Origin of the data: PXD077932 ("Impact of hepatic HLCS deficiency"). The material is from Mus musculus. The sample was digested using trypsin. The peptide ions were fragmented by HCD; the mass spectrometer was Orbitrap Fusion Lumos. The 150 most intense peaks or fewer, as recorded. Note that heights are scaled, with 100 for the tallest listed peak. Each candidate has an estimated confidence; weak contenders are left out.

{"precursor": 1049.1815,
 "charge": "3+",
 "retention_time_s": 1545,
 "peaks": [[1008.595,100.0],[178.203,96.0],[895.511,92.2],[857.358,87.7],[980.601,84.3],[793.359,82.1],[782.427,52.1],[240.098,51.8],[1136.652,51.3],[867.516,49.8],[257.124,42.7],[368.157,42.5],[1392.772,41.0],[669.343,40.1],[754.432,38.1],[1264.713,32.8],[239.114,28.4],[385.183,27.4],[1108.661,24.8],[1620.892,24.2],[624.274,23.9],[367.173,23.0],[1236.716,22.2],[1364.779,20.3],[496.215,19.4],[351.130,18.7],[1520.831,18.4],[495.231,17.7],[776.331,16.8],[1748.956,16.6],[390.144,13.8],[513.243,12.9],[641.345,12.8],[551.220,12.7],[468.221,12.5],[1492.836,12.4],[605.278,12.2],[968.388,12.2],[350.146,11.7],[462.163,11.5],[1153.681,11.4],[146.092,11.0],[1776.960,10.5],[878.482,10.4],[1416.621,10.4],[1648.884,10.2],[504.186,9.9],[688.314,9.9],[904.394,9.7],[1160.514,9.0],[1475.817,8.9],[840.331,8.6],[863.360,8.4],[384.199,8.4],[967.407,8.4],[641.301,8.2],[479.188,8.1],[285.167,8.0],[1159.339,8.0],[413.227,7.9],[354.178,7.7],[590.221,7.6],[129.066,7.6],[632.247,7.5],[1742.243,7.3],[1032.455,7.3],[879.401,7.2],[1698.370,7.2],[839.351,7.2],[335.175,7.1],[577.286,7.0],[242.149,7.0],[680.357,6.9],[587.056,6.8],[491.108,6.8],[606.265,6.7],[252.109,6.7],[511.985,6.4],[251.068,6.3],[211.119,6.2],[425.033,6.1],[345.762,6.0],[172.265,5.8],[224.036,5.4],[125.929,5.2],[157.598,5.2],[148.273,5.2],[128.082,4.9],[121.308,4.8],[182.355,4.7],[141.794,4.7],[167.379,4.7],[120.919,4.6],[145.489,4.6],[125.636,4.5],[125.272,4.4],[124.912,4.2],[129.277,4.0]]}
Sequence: RQQQQLLIQQQQQQQQQQPQQNHM(+15.99)S (probable)
Calculated monoisotopic mass: 3144.5231 Da
Intensity explained: 60%
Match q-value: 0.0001
Protein match: Protein lin-7 homolog A (Lin7a, Q8JZS0)
Location: 209-233
Species: Mus musculus
Peak assignments: 1008.595 [b8], 895.511 [b7], 857.358 [y7], 980.601 [a8], 793.359 [y7-CH4SO], 782.427 [b6], 1136.652 [b9], 867.516 [a7], 1392.772 [b11], 669.343 [b5], 754.432 [a6], 1264.713 [b10], 385.183 [internal QQQ], 1108.661 [a9], 1620.892 [a13], 1236.716 [a10], 1364.779 [a11], 1520.831 [b12], 1748.956 [a14], 390.144 [y3], 513.243 [internal QQQQ], 641.345 [a5], 468.221 [internal PQQN], 1492.836 [a12], 605.278 [internal PQQNH], 968.388 [y8-NH3], 1776.960 [b14], 878.482 [b7-NH3], 1648.884 [b13], 504.186 [y4], 840.331 [y7-NH3], 967.407 [y8-H2O], 285.167 [b2], 413.227 [b3], 354.178 [internal QQP], 632.247 [y5], 839.351 [y7-H2O], 335.175 [b5^2]